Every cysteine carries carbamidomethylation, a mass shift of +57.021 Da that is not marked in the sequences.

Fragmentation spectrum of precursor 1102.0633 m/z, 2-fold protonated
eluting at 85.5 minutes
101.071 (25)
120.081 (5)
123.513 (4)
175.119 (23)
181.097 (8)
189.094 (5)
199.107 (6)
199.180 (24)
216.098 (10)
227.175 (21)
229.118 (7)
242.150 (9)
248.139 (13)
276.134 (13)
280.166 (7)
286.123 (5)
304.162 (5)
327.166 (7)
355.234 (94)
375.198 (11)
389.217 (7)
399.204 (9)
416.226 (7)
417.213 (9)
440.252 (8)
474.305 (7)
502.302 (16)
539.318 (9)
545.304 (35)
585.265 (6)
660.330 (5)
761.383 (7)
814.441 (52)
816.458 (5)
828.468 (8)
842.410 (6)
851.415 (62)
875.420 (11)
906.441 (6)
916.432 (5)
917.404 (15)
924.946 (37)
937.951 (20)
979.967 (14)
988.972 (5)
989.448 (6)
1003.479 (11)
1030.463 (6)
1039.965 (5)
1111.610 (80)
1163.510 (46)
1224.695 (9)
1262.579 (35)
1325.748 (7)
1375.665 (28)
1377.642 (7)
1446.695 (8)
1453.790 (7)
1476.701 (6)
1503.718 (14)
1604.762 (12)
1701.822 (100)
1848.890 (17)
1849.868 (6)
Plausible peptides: {"LIQFPTGALVCQNTDGLAER": "secure"}
Formula: C95H155N27O31S
Precursor mass error: +0.8 ppm
Share of listed intensity explained: 73%
Backbone bonds with an ion: 17 of 19
Fragment matches:
101.071 imm Q
120.081 imm F
175.119 y1
181.097 int. PT-18
199.107 int. PT
199.180 a2
216.098 int. NT
227.175 b2
242.150 int. IQ
248.139 int. QF-28
276.134 int. QF
304.162 y2
327.166 int. PTGA
355.234 b3
375.198 y3
389.217 int. IQF
440.252 int. PTGAL
474.305 a4
502.302 b4
539.318 int. PTGALV
545.304 y5
660.330 y6
761.383 y7
828.468 b8
842.410 y16-18(2+)
851.415 y16(2+)
875.420 y8
916.432 y17-17(2+)
924.946 y17(2+)
979.967 y18-18(2+)
988.972 y18(2+)
1003.479 y9
1163.510 y10
1262.579 y11
1375.665 y12
1446.695 y13
1503.718 y14
1604.762 y15
1701.822 y16
1848.890 y17

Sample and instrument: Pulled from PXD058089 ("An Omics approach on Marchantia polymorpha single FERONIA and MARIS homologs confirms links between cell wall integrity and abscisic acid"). Species sampled: Marchantia polymorpha. The peptides result from digestion with trypsin. The instrument in this experiment was Q Exactive Plus; ions were fragmented by HCD.